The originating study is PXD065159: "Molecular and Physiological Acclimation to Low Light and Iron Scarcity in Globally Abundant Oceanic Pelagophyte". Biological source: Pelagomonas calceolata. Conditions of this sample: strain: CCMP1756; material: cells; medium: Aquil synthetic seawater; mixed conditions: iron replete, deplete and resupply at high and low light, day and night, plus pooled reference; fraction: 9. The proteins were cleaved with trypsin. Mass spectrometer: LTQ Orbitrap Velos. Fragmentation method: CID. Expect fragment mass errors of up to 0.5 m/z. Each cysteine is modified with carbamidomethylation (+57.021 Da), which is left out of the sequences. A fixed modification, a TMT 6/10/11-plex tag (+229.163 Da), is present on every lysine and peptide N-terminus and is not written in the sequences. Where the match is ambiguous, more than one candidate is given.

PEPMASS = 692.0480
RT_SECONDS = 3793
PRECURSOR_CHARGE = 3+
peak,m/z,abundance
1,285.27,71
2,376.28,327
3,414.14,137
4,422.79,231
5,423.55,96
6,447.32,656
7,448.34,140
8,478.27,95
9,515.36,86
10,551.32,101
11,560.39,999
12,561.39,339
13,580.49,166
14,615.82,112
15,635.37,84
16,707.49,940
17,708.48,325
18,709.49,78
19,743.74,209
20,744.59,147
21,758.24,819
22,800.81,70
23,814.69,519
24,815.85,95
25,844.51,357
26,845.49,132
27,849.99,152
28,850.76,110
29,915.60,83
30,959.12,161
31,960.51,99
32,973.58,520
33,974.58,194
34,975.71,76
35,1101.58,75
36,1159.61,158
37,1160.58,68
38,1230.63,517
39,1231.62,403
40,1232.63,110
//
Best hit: WVNNTEWAHFLAK
Confidence: 0.99
Competing matches: -
Elemental formula: C93[13C]8H146N22[15N]2O23
Calculated mass: 2073.1202 Da
Matched intensity: 79%
Bond coverage: 7 of 12
From protein: phosphoserine transaminase (PCAL00307_LOCUS2820, A0A6S8RHA1)
Protein positions: 309-321
Species: Pelagomonas calceolata
Precursor neutral mass: 2073.122 Da
Assignments:
560.39	y3+
707.49	y4+
758.24	b10++
447.32	y2+
973.58	b6+
814.69	b11++
1230.63	b8+ or y8+
844.51	y5+ or b5+
561.39	y3+ isotope
376.28	y1+
708.48	y4+ isotope
422.79	y5++ or b5++
974.58	b6+ isotope
580.49	b7++
1159.61	b7+
849.99	b12++
448.34	y2+ isotope
615.82	y8++ or b8++
551.32	y7++
478.27	b6-H2O++
515.36	b2+
915.60	y6+
1101.58	y7+
1160.58	b7+ isotope